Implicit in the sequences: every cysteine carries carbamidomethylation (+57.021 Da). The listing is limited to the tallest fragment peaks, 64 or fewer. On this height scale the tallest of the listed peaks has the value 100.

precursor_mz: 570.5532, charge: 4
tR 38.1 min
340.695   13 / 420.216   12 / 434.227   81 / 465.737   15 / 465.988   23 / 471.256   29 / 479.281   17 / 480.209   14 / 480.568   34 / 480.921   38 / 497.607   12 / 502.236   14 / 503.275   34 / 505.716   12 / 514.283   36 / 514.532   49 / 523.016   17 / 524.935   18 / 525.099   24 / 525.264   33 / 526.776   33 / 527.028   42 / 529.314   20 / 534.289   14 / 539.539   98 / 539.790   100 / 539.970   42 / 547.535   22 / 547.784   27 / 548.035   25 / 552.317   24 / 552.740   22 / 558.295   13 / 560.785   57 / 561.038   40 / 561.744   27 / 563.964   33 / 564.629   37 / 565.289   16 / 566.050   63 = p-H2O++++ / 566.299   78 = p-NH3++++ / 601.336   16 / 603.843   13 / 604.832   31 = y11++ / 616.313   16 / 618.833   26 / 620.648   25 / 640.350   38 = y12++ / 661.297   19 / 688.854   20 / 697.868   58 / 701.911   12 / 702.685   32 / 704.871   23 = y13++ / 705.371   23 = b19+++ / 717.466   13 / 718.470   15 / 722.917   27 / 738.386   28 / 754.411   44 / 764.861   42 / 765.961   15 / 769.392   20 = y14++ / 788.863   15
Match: QRKLSEEEAAAVRYPTARGF (fairly high, 90%)
Modified residues: none | Monoisotopic mass: 2278.1818 Da | Share of listed intensity explained: 14% | Bond coverage: 5 of 19 | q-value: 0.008 | From protein: ubiquitinyl hydrolase 1 (CHLRE_07g336200v5, A0A2K3DKA3) | Position in protein: 795-814 | Neutral mass: 2278.184 Da

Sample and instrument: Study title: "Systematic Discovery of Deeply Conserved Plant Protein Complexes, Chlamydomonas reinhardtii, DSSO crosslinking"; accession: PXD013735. Sample source (organism): Chlamydomonas reinhardtii. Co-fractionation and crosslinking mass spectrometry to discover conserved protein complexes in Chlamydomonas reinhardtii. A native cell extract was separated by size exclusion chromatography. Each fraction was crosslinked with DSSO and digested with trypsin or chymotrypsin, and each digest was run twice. Experimental condition: run type: fraction series; strain: UTEX 90; material: whole-cell native extract; treatment: DSSO crosslinking (0.5 mM, 1 hour); extract: size exclusion chromatography fraction of native extract; fraction: SEC fraction 16. Digestion: chymotrypsin. Fragmentation was carried out by CID, with Orbitrap Fusion Lumos as the instrument.